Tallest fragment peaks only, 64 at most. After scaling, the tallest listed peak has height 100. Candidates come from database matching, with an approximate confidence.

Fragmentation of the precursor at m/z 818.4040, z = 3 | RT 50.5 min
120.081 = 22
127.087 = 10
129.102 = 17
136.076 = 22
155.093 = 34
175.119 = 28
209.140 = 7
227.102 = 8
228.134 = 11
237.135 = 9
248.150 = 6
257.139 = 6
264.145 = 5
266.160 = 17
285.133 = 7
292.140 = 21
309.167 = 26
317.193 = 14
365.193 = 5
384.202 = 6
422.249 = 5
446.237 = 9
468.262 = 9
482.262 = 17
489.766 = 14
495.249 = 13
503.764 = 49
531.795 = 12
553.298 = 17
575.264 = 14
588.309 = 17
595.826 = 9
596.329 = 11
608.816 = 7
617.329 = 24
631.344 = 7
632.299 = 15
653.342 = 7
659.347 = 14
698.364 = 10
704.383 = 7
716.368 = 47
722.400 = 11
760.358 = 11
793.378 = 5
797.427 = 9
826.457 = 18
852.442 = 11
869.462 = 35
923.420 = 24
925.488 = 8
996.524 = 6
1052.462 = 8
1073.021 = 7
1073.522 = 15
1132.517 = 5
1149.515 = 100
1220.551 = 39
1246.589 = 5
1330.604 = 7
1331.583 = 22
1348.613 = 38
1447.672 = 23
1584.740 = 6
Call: HK[Carbamyl]INSVFHVQAPEYQGEEAAR [0.85]
Elemental formula: C107H161N33O34 | Calculated mass: 2452.1884 Da | Mass error: +0.7 ppm | Bond coverage: 15 of 20 | Source protein: VWFA domain-containing protein (PTSG_11020, F2USG6) | Residues: 42-62 | Taxon: Salpingoeca rosetta
Peak identities: y1 175.12, y3 317.19, y4 446.24, y6 632.30, y7 760.36, y8 923.42, y9 1052.46, y10 1149.52, y10 2+ 575.26, y11 1220.55, y12 1348.61, y13 1447.67, y14 1584.74, y19 2+ 1073.02, b2 309.17, b3 422.25, b6 722.40, b7 869.46, b8 2+ 503.76, b9 2+ 553.30, b10 2+ 617.33, y12-H2O 1330.60, y12-NH3 1331.58, b2-NH3 292.14, b6-H2O 704.38, b7-NH3 852.44, b8-NH3 2+ 495.25, b10-NH3 2+ 608.82, internal HV-CO 209.14, internal PE 227.10, internal IN 228.13, internal HV 237.14, internal FH-CO 257.14, internal FH 285.13, internal HVQ 365.19, internal VFH 384.20, imm(F) 120.08, imm(Y) 136.08, y19 2+ isotope 1073.52

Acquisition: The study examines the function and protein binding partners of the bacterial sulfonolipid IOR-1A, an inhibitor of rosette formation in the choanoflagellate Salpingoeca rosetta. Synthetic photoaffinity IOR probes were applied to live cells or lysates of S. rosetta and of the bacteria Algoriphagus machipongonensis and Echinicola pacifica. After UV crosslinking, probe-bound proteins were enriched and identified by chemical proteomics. Digestion: trypsin.